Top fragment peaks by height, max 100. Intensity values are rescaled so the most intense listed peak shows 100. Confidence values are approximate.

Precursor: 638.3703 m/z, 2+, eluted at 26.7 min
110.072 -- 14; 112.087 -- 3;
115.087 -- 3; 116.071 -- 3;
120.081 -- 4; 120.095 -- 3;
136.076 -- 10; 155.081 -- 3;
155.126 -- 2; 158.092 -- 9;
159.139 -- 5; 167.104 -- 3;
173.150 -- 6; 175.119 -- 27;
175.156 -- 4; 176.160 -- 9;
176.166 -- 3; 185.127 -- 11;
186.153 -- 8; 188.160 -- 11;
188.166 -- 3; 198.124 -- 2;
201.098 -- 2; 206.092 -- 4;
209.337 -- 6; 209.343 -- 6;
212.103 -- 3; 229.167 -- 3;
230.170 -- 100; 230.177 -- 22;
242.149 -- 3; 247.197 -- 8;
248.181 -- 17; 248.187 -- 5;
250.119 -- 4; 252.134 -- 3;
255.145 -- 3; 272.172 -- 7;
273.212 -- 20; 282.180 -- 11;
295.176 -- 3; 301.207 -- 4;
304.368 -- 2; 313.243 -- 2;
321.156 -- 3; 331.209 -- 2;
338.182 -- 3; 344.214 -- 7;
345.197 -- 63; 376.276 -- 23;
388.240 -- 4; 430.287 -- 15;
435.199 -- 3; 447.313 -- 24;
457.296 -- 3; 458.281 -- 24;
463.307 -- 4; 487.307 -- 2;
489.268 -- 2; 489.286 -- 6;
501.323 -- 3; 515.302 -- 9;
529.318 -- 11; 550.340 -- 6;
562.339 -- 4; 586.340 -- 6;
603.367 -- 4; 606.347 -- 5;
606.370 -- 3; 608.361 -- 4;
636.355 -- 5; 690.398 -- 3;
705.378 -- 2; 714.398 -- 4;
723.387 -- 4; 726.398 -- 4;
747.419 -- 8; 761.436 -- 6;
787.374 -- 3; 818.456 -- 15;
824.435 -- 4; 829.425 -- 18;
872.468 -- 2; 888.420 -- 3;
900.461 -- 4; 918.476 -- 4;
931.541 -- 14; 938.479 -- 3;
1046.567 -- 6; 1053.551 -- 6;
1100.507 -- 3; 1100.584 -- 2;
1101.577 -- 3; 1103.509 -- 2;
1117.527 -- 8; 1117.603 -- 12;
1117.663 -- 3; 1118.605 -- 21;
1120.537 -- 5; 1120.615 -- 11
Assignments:
376.276: y1 +K[TMT6plex]
447.313: y2 +A
562.339: y3 +D
690.398: y4 +Q
747.419: y5 +G
818.456: y6 +A
931.541: y7 +L
345.197: b1 +[TMT6plex]-D
458.281: b2 +L
529.318: b3 +A
586.340: b4 +G
714.398: b5 +Q
829.425: b6 +D
900.461: b7 +A
430.287: a2
501.323: a3
872.468: a7
242.149: internal LAG
230.170: cleaved tag
Putative peptide: [TMT6plex]-DLAGQDAK[TMT6plex] (prob. 99%)
Modifications: a TMT 6/10/11-plex tag on the N-terminus and a TMT 6/10/11-plex tag on K8 | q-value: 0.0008 | Source protein: Annexin A13 (ANXA13, P27216) | Residues: 169-176 | Organism: Homo sapiens | Neutral mass: 1274.726 Da | Order not shown by the fragments: none
Probable second peptide in the scan: [TMT6plex]-DLGPNSSK[TMT6plex], 2+, precursor 638.37. Ions: y2 463.307, b3 515.302, y3 550.340, b5 726.398, y5 761.436

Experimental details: Material from Homo sapiens was analysed. Experimental condition: run type: fraction series; material: cells; fraction: 4. Proteolysis: trypsin. Recorded with HCD fragmentation (instrument: Q Exactive HF).